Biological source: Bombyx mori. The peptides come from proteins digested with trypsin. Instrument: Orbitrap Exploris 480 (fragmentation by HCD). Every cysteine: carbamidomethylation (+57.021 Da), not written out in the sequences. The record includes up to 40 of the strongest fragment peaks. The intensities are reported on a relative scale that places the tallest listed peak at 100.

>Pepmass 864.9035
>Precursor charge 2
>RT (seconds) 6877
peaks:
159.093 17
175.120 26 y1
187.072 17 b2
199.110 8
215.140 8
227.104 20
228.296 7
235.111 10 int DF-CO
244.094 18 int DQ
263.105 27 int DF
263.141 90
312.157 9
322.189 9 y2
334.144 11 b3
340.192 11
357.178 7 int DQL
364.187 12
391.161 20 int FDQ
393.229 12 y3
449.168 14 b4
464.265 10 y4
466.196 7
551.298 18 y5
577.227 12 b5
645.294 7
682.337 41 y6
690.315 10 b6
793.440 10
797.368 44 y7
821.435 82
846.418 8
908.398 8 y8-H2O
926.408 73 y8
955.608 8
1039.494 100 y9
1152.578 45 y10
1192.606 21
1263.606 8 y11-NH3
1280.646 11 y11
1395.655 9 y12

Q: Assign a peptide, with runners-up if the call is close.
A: ADFDQLLEDMSAAFR [99%]

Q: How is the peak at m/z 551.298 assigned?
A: The ion at m/z 551.298 is y5, corresponding to the last 5 residues (SAAFR), charge 1+.